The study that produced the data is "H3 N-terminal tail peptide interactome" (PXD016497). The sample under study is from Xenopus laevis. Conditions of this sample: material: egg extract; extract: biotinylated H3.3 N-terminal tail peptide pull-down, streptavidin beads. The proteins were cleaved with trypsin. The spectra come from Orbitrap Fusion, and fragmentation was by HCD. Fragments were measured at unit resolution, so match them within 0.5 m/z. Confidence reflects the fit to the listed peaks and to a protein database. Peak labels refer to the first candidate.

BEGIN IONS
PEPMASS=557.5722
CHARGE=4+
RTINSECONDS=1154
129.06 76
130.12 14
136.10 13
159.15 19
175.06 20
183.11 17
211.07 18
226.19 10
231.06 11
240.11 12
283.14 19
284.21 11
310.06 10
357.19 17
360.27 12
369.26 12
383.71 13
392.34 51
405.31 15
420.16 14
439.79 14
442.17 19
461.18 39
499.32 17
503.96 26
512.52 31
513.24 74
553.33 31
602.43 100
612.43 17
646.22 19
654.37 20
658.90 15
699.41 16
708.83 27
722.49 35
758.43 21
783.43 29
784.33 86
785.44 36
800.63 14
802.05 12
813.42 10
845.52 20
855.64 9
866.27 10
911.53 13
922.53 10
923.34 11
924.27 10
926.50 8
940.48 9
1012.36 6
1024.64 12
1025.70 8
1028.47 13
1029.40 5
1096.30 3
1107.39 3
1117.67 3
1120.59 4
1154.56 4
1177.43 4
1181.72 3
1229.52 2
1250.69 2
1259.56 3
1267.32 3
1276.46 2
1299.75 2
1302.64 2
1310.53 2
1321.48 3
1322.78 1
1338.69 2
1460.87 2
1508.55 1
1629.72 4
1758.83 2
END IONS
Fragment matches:
y_1 +R: 175.06
y_3 +GQ: 360.27
y_4 +T: 461.18
y_4^2: 231.06
y_7 +PLL: 784.33
y_11^2: 602.43
y_12^2 +L: 658.90
y_12^3: 439.79
b_3 +SIR: 357.19
b_6 +PVT: 654.37
b_7 +E: 783.43
b_7^2: 392.34
b_8 +K: 911.53
b_9 +L: 1024.64
b_9^2: 513.24
b_13^2: 722.49
b_2-H2O: 183.11
y_7 M+1: 785.44
b_9 M+1: 1025.70
Potential peptides:
#1 SIRPVTEKLPANHPLLTGQR | 99%
Modifications: none; Chemical formula: C98H167N31O28; Theoretical neutral mass: 2226.2597 Da; Precursor mass error: +0.0 ppm; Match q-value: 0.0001